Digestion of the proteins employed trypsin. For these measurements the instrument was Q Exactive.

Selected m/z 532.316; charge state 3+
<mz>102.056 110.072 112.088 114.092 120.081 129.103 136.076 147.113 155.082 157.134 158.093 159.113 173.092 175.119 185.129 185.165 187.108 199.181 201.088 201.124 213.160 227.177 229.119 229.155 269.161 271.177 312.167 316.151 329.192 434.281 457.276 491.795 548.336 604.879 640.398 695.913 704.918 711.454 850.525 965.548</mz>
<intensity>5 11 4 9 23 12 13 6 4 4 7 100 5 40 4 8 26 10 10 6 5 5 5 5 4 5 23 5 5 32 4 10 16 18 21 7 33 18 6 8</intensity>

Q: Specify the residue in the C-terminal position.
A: Arginine, i.e. R.

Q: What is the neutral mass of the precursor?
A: Multiplying (m/z − 1.00728) by 3 gives a neutral mass of 1593.926 Da.

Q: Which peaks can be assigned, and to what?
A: 102.056 = imm E; 112.088 = imm R-NH3; 157.134 = internal-AL-CO; 158.093 = y1-NH3; 159.113 = a2; 173.092 = internal-EA-CO; 175.119 = y1; 185.129 = internal-AL; 185.165 = internal-VI-CO; 187.108 = b2; 199.181 = internal-LL-CO; 201.088 = internal-EA; 201.124 = internal-VE-CO; 213.160 = internal-VI; 227.177 = internal-LL; 229.119 = internal-VE; 271.177 = y2-NH3; 316.151 = b3; 434.281 = y7++; 491.795 = y8++; 548.336 = y9++; 604.879 = y10++; 640.398 = y11++; 695.913 = y12-H2O++; 704.918 = y12++; 711.454 = y6; 850.525 = y7-NH3; 965.548 = y8-NH3

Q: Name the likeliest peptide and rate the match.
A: SVEALLDRPNVILR
Certainty: 99%

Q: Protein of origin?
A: U3 small nucleolar RNA-associated protein 10 (rbg-5, Q7RZM8), residues 1265 to 1278.

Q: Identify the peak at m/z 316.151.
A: The ion at m/z 316.151 is b3, corresponding to the first 3 residues (SVE), charge 1+.

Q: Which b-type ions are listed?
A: b2 and b3.

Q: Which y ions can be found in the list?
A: y1, y6, y7, y8, y9, y10, y11 and y12.